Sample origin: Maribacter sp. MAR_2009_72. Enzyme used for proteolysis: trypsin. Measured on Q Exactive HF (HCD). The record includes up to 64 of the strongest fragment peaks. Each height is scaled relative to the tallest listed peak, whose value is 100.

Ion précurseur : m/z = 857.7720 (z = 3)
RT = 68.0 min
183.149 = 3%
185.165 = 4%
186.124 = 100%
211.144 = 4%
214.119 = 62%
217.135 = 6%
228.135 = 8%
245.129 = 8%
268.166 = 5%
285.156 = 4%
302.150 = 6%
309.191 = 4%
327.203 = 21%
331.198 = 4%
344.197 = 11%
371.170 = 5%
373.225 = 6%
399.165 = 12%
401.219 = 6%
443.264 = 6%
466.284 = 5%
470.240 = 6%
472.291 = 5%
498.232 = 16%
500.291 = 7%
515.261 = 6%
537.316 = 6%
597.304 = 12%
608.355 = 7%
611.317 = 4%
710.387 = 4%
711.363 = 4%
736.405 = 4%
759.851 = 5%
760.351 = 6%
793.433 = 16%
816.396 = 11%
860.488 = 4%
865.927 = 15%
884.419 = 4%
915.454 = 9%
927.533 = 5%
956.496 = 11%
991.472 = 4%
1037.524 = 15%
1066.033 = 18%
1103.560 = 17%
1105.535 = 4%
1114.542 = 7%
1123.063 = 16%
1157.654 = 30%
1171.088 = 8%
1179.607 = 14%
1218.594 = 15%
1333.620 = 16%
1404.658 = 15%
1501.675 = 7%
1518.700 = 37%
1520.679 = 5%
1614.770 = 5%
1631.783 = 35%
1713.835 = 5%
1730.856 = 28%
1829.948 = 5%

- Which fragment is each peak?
  186.124: a2; 214.119: b2; 1518.700: y13; 1631.783: y14; 1730.856: y15; 327.203: b3; 1066.033: y19²⁺; 1103.560: y9; 1123.063: y20²⁺; 793.433: y7; 1333.620: y11; 865.927: y15²⁺; 1404.658: y12; 1218.594: y10; 1037.524: y18²⁺; 1179.607: y21²⁺; 956.496: y8; 344.197: int. PFV; 816.396: y14²⁺; 915.454: y16²⁺; 228.135: int. IN; 1171.088: y21-NH3²⁺; 245.129: int. PF; 608.355: y5; 1114.542: y20-NH3²⁺; 1501.675: y13-NH3; 401.219: int. GPFV; 470.240: y8-NH3²⁺; 443.264: int. PFVV; 760.351: y13²⁺ iso1; 217.135: int. PF-CO; 302.150: int. GPF; 537.316: y4; 1614.770: y14-NH3; 759.851: y13²⁺; 466.284: y3; 1713.835: y15-NH3; 285.156: int. ING; 309.191: b3-H2O; 736.405: y6

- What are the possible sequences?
  NVINGPFVVINADDFYGQAAYRK
Confidence: 0.99

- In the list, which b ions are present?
  b2 and b3.

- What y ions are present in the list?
  y3, y4, y5, y6, y7, y8, y9, y10, y11, y12, y13, y14, y15, y16, y18, y19, y20 and y21.